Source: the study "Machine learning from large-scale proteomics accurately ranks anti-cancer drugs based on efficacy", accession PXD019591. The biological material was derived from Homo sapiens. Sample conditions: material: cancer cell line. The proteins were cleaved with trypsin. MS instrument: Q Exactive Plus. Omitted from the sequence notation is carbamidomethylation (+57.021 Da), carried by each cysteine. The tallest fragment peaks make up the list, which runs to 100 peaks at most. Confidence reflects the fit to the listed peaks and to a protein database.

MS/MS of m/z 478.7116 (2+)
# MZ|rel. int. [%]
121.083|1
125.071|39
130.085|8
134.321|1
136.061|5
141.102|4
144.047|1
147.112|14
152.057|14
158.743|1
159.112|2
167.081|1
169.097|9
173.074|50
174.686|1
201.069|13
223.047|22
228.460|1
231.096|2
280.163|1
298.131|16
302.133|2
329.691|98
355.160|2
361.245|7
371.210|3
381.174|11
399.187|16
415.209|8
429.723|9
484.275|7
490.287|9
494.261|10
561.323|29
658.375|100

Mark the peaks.
y1 = 147.112, y3 = 361.245, y4 = 490.287, y5 = 561.323, y6 = 658.375, y6++ = 329.691, y1-NH3 = 130.085, b2-H3PO4 = 201.069, parent-H3PO4++ = 429.723, PA-CO internal = 141.102, PA internal = 169.097, ET internal = 231.096, AET internal = 302.133, PAET internal = 399.187

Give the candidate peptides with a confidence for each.
S[Phospho]MPAETIK - near certain, 99%

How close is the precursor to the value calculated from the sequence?
With a calculated m/z of 478.7116, the error comes to +0.1 ppm.

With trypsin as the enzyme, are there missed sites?
No missed cleavages.

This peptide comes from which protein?
Protein bicaudal C homolog 1 (BICC1, Q9H694), residues 766 to 773.

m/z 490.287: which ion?
It is y4 at m/z 490.287: the last 4 residues (ETIK), charge 1+.